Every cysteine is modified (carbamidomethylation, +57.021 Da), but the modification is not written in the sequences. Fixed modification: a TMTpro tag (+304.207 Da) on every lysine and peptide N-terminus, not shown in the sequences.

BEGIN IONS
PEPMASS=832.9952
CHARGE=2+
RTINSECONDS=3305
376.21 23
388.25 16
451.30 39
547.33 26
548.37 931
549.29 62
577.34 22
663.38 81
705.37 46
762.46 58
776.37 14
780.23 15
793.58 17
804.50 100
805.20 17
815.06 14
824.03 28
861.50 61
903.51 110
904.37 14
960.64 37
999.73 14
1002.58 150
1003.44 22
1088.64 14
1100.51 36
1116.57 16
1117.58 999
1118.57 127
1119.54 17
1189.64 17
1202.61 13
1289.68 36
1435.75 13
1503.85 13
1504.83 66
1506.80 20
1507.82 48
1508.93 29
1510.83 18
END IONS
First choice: ASNQVVVDPK, 99%
Modified residues: only the fixed ones | Calculated mass: 1663.9754 Da | Precursor mass error: +0.3 ppm | Cleavages seen: 8 of 9 | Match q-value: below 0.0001 | Protein: DUF8094 domain-containing protein (KY5_2277, A0A291Q727) | Residues: 297-306 | Organism: Streptomyces formicae
Annotated peaks: 376.21 = b1+, 451.30 = y1+, 548.37 = y2+, 577.34 = b3+, 663.38 = y3+, 705.37 = b4+, 762.46 = y4+, 804.50 = b5+, 824.03 = parent-H2O++, 861.50 = y5+, 903.51 = b6+, 904.37 = b6+ isotope, 960.64 = y6+, 1002.58 = b7+, 1003.44 = b7+ isotope, 1100.51 = b8-NH3+, 1117.58 = b8+, 1118.57 = b8+ isotope, 1289.68 = y9+

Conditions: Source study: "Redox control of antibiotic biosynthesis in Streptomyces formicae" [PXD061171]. The sample was sourced from Streptomyces formicae. Sample details: material: whole-cell biomass; medium: SFM agar; time: 5 days growth. Protease used: trypsin. Instrument: Orbitrap Eclipse; fragmentation: CID. The fragment scans are low resolution (about ±0.5 m/z).